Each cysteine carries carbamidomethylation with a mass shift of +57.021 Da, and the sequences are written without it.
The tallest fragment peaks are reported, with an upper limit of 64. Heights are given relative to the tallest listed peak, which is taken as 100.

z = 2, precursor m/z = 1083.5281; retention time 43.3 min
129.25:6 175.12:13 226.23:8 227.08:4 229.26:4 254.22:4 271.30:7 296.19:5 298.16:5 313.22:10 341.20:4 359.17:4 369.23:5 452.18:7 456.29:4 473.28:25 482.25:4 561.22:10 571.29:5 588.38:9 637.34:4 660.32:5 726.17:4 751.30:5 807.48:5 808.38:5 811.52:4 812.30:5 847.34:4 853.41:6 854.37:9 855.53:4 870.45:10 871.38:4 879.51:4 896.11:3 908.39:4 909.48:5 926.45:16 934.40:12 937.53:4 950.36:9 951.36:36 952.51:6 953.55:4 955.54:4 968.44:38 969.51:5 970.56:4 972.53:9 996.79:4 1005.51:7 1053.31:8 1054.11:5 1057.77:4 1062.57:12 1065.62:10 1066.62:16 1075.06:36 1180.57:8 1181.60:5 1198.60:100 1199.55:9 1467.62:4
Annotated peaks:
  129.25 a1
  175.12 y1
  296.19 b2-NH3
  313.22 b2
  341.20 y3-H2O
  359.17 y3
  456.29 y4-NH3
  473.28 y4
  588.38 y5
  853.41 b8
  854.37 y17-H2O 2+ or y17-NH3 2+
  950.36 b9-H2O
  951.36 b9-NH3
  952.51 b9-NH3 13C
  955.54 y9-NH3
  968.44 b9
  969.51 b9 13C
  972.53 y9
  1005.51 y19 2+
  1065.62 b10
  1180.57 y11-H2O
  1198.60 y11
  1199.55 y11 13C
  1467.62 y14
Leading candidate: RREEGAPGDPEAALEDNLAR (99%)
Modified residues: none | Elemental formula: C88H144N30O34 | Monoisotopic mass: 2165.0461 Da | Precursor mass error: -2.1 ppm | Bond coverage: 11 of 19 | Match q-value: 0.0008 | Protein: Mannosyl-oligosaccharide 1,2-alpha-mannosidase IA (MAN1A1, P33908)

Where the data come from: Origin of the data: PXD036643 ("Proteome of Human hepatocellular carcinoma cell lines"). In terms of species, the sample is from Homo sapiens. Cells lysed in T-PER with sonication, FASP trypsin digestion, high-pH reversed-phase tip fractionation into six fractions; nanoLC C18 80-min gradient on Orbitrap Fusion Lumos, DDA with HCD and ion-trap MS2. Conditions of this sample: run type: fraction series; strain: HCCLM3; material: cultured cells; health: hepatocellular carcinoma; medium: DMEM with 10% fetal bovine serum; extract: whole-cell lysate tryptic peptides, high-pH reversed-phase fractionated; fraction: 1. Digest: trypsin. The fragments were produced by HCD. Fragment tolerance: 0.5 m/z.